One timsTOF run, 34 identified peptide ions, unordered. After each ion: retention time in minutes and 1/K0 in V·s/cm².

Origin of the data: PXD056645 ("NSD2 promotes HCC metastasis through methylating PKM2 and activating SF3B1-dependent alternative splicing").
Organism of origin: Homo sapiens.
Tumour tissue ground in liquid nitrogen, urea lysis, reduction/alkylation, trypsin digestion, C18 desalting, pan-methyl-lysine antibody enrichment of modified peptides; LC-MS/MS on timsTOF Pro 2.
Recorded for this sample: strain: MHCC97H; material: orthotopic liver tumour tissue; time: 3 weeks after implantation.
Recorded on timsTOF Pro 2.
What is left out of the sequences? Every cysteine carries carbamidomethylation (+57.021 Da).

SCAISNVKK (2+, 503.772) RT 9.4 min; 1/K0 = 0.865
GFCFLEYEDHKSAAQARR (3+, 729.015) RT 27.6 min; 1/K0 = 0.938
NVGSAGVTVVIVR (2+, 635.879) RT 35.1 min; 1/K0 = 1.002
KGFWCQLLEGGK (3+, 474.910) RT 44.5 min; 1/K0 = 0.755
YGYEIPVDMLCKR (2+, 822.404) RT 42.9 min; 1/K0 = 1.083
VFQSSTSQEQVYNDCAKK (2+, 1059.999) RT 15.8 min; 1/K0 = 1.241
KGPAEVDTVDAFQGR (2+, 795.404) RT 24.4 min; 1/K0 = 1.030
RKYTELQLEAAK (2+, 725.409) RT 17.1 min; 1/K0 = 1.023
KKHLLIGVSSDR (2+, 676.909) RT 11.6 min; 1/K0 = 0.972
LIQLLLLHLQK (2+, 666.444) RT 52.4 min; 1/K0 = 1.027
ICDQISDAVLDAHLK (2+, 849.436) RT 38.3 min; 1/K0 = 1.132
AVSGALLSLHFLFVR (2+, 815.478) RT 57.6 min; 1/K0 = 1.164
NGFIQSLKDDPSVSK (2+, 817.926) RT 28.3 min; 1/K0 = 1.084
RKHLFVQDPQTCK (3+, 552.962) RT 10.2 min; 1/K0 = 0.882
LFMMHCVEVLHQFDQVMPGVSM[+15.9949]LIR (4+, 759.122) RT 57.1 min; 1/K0 = 0.986
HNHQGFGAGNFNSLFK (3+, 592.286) RT 34.4 min; 1/K0 = 0.832
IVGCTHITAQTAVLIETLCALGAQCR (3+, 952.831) RT 58.7 min; 1/K0 = 1.193
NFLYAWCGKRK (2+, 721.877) RT 29.0 min; 1/K0 = 1.042
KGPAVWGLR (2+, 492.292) RT 25.1 min; 1/K0 = 0.838
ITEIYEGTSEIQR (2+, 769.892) RT 27.3 min; 1/K0 = 1.021
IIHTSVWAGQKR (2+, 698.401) RT 16.6 min; 1/K0 = 1.010
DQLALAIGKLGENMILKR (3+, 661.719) RT 52.1 min; 1/K0 = 0.888
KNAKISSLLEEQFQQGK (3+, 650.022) RT 31.9 min; 1/K0 = 0.853
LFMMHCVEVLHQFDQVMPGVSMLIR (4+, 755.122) RT 58.6 min; 1/K0 = 0.862
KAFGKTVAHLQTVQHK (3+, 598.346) RT 9.7 min; 1/K0 = 0.891
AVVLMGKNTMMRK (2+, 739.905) RT 21.4 min; 1/K0 = 1.062
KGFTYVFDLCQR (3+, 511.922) RT 41.5 min; 1/K0 = 0.792
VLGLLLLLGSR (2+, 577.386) RT 58.9 min; 1/K0 = 0.919
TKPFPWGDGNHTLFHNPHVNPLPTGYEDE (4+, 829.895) RT 42.6 min; 1/K0 = 1.011
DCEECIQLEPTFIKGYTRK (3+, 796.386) RT 39.8 min; 1/K0 = 1.034
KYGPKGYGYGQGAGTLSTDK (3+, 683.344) RT 16.4 min; 1/K0 = 0.892
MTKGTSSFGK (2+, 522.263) RT 9.8 min; 1/K0 = 0.862
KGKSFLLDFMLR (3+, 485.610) RT 48.5 min; 1/K0 = 0.793
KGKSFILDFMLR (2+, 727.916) RT 48.6 min; 1/K0 = 1.040